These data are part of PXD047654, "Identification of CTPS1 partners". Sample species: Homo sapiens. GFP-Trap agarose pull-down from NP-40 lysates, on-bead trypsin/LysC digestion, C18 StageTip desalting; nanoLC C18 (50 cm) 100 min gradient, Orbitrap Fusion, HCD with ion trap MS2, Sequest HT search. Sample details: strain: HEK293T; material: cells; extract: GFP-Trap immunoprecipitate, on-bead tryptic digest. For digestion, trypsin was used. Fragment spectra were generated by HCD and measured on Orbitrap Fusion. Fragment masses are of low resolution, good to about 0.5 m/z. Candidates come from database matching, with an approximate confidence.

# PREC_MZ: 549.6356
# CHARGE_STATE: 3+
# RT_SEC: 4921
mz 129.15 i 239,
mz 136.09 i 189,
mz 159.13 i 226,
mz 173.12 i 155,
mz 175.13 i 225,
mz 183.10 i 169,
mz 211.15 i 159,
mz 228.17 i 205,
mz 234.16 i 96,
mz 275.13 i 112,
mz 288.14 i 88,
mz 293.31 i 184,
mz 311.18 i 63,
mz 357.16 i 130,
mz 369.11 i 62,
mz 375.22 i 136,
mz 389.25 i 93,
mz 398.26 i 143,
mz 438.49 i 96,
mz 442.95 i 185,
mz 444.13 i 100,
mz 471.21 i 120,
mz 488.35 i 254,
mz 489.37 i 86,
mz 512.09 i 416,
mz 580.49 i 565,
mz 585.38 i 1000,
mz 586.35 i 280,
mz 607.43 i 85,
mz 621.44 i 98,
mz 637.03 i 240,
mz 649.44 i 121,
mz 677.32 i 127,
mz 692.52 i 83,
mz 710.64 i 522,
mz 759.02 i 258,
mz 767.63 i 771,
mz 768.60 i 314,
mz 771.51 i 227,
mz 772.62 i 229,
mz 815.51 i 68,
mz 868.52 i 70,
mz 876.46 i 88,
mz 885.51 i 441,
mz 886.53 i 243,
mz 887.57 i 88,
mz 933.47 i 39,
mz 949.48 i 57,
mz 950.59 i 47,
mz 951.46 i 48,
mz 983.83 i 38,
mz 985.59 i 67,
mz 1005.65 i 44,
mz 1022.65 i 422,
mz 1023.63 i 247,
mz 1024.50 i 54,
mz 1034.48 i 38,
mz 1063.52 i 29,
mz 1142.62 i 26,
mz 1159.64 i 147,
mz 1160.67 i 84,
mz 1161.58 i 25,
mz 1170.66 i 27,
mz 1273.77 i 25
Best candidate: INFIHHNWPSLLR (prob. 99%)
PTMs: none
Formula: C78H115N23O17
Theoretical neutral mass: 1645.8841 Da
Intensity explained: 65%
Bond coverage: 9 of 12
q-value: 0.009
Source protein: DNA topoisomerase 2-alpha (TOP2A, P11388)
Residues: 554-566
Protein's organism: Homo sapiens
Observed mass: 1645.885 Da
Order taken from the database: I4-H5, P9-L11
Peak annotations:
175.13	y1 +R
288.14	y2 +L
585.38	y5 +PSL
771.51	y6 +W
885.51	y7 +N
1022.65	y8 +H
637.03	y10^2+ +IH
710.64	y11^2+ +F
767.63	y12^2+ +N
228.17	b2 +IN
375.22	b3 +F
876.46	b7
868.52	y7-NH3
1005.65	y8-NH3
211.15	b2-NH3
357.16	b3-H2O
607.43	b5-H2O
471.21	b4-NH3 or y4-NH3
488.35	y4 or b4
512.09	y8^2+ or y12^3+
580.49	y9^2+ or b9^2+
1159.64	y9 or b9
159.13	imm W
586.35	y5 isotope
886.53	y7 isotope
1023.63	y8 isotope